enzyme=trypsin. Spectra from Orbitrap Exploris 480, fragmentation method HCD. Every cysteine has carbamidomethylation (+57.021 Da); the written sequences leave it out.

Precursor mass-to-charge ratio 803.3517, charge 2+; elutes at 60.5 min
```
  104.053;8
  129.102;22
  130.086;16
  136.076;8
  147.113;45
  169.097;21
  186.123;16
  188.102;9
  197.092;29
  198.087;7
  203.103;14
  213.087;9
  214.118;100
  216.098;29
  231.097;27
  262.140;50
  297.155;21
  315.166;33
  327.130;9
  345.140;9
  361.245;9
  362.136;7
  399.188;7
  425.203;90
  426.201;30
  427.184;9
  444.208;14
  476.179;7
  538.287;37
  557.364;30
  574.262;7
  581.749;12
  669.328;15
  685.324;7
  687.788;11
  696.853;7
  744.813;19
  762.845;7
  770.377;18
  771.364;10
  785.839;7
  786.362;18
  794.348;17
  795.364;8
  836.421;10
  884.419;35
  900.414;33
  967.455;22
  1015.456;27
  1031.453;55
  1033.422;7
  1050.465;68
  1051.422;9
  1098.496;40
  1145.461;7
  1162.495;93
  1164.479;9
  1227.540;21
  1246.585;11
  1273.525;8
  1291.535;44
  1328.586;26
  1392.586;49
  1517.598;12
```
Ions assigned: imm(M) 104.053, y1-H2O 129.102, y1-NH3 130.086, imm(Y) 136.076, y1 147.113, a2 186.123, int NT-CO 188.102, b2-NH3 197.092, int NT-H2O 198.087, int TE-CO 203.103, int TE-H2O 213.087, b2 214.118, int NT 216.098, int TE 231.097, y2 262.140, b3-H2O 297.155, b3 315.166, int NTE-H2O 327.130, int NTE 345.140, int TEM 362.136, y3 425.203, b4-H2O 426.201, b4-NH3 427.184, b4 444.208, int NTEM 476.179, y4 538.287, y9^2 581.749, y5 669.328, y11-H2O^2 687.788, y12-H2O^2 744.813, y6 770.377, prec-H2O^2 794.348, y7 884.419, y8-CH4SO 967.455, y8 1031.453, y9-CH4SO 1098.496, y9-NH3 1145.461, y9 1162.495, b10-NH3 1164.479, y10-CH4SO 1227.540, y10-H2O 1273.525, y10 1291.535, y11-CH4SO 1328.586, y11 1392.586
ID: VNTEMM(ox)NTMIYDK
Estimated confidence: likely
Other candidates: VNTEMMNTM(ox)IYDK, long shot; VNTEM(ox)MNTMIYDK, long shot
Same sequence; the site is what is uncertain.
Measured neutral mass: 1604.689 Da